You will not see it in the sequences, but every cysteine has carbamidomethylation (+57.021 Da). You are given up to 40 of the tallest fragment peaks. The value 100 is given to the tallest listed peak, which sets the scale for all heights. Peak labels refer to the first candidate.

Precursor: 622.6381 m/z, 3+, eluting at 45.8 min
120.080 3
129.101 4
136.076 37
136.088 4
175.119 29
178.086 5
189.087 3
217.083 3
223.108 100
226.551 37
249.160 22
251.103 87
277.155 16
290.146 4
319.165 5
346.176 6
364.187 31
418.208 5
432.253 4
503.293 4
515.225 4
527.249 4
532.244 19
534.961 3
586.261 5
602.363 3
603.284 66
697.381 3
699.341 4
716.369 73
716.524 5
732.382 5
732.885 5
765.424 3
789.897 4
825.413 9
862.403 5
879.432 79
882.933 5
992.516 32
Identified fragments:
ion	m/z
imm(Y)	136.08
y1	175.12
y15 2+	825.41
y13 2+ isotope	732.89
y13 2+	732.38
y16 2+	882.93
y4	432.25
y5	503.29
y14 2+	789.90
a2	189.09
b2	217.08
y6	602.36
y7	765.42
ID: TDADANDREIYVAGLSR
Assignment confidence: very likely, 90%
Modifications: none | Chemical formula: C77H124N24O30 | Calculated mass: 1864.8915 Da | Mass error: +0.5 ppm | Explained intensity: 15% | Cleavages seen: 9 of 16 | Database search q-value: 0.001 | Neutral mass: 1864.892 Da | Residues the ladder does not order: A5-I10, G14-S16
Further peaks fit a co-eluting peptide: SYLYLANQDR (2+), giving b2 251.10, y2 290.15, b3 364.19, b4 527.25, y4 532.24, y5 603.28, y6 716.37, y7 879.43, y8 992.52

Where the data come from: Biological source: Fomitopsis pinicola. Protease used: trypsin. Tandem mass spectra were obtained on Orbitrap Exploris 480.